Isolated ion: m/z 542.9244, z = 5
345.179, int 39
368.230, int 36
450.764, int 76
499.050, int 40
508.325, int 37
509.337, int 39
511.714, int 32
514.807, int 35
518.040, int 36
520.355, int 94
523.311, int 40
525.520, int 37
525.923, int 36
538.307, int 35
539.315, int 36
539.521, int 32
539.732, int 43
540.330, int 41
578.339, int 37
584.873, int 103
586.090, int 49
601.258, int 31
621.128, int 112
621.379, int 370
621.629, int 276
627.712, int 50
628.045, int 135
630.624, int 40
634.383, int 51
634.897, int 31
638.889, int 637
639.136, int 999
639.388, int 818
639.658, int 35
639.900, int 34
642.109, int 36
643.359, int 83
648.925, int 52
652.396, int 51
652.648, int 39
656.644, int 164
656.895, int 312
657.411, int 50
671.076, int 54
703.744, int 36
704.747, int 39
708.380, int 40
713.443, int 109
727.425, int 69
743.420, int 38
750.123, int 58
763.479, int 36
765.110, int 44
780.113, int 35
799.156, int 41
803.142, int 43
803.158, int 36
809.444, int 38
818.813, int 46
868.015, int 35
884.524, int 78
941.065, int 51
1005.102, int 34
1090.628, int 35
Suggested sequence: SAASKEKKLDQVEKELLRVGQLLK (good, 90%)
Calculated mass: 2709.5753 Da
Matched intensity: 12%
Bonds covered: 9 of 23
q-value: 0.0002
Organism: Mus musculus
Neutral mass: 2709.586 Da
Order not fixed by the main ion series: A2-K7, D10-V12, L16-Q21, L22-K24
Interpreted peaks: 520.355 y9++, 525.520 y23^5, 539.315 precursor-H2O^5, 539.521 precursor-NH3^5, 584.873 y10++, 627.712 y16+++, 643.359 b12++, 648.925 y11++, 713.443 y12++, 780.113 b21+++, 884.524 y15++, 941.065 y16++, 1005.102 y17++

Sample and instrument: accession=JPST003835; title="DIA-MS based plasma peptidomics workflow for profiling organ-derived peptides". Source organism: Mus musculus. Recorded for this sample: material: liver; extract: endogenous peptide extract. Data were acquired on peptides that had not been treated with a protease. For these measurements the instrument was timsTOF HT.